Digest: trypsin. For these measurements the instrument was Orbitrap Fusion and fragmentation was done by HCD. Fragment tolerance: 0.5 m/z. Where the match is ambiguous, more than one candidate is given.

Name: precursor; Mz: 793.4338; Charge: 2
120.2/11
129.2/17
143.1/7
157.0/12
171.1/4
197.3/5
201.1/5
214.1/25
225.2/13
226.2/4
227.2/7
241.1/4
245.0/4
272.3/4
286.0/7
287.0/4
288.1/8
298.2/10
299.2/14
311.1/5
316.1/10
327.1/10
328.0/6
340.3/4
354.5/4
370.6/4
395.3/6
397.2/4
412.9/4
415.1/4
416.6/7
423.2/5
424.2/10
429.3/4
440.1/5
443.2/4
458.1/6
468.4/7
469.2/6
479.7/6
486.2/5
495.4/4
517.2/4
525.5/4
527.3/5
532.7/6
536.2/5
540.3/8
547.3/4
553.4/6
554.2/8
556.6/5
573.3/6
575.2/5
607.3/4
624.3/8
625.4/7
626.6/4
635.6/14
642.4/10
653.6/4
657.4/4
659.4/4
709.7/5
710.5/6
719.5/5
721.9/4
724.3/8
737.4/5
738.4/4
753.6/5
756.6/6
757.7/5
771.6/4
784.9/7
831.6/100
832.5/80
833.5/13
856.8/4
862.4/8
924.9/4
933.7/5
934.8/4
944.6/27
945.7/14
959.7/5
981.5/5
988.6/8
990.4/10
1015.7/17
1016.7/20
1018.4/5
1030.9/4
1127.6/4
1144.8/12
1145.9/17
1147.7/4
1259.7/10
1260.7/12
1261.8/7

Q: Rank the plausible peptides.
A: GVGLDEALPVFAEIR, very strong

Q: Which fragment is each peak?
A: {"imm. F": 120.2, "a2+": 129.2, "b2+": 157.0, "b3+": 214.1, "y2+": 288.1, "a4+": 299.2, "b4+": 327.1, "b5-H2O+": 424.2, "b6-H2O+": 553.4, "b7-H2O+": 624.3, "y5+": 635.6, "b7+": 642.4, "b8-H2O+": 737.4, "y7+": 831.6, "b10-H2O+": 933.7, "y8+": 944.6, "y8+ iso1": 945.7, "y9+": 1015.7, "y10-NH3+": 1127.6, "y10+": 1144.8, "y11+": 1259.7}